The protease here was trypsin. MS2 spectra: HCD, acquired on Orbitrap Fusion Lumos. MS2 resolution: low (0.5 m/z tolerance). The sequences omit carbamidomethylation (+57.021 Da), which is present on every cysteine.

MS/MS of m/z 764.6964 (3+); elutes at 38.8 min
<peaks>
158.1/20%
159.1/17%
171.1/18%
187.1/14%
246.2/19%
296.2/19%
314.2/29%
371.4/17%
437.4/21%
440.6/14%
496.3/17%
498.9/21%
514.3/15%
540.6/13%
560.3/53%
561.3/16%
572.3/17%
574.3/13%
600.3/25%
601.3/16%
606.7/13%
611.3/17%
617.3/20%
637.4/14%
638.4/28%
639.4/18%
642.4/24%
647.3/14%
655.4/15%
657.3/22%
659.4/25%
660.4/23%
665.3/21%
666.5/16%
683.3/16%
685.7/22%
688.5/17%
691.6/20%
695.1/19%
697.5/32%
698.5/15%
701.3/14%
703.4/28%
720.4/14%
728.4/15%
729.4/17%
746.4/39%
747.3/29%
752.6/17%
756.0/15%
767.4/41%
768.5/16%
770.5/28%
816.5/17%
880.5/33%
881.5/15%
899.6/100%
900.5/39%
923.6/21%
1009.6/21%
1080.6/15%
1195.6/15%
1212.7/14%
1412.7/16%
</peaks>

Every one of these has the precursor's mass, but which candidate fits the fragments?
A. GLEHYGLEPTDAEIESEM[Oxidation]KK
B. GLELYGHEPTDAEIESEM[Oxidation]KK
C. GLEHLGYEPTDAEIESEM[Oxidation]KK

Answer: A, GLEHYGLEPTDAEIESEM[Oxidation]KK. In terms of matched b and y ions, the counts are 20 for A, 17 for B and 18 for C.

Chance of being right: 99%
Peak identities: 171.1 [b2]; 437.4 [b4]; 498.9 [b9(2+)]; 572.3 [a5]; 600.3 [b5]; 606.7 [b11(2+)]; 638.4 [y5]; 642.4 [b12(2+)]; 657.3 [b6]; 665.3 [y17(3+)]; 688.5 [y12-H2O(2+)]; 697.5 [y12(2+)]; 767.4 [y6]; 768.5 [y6 iso1]; 770.5 [b7]; 880.5 [y7]; 899.6 [b8]; 900.5 [b8 iso1]; 1009.6 [y8]; 1080.6 [y9]; 1195.6 [y10]; 1212.7 [b11]; 1412.7 [b13]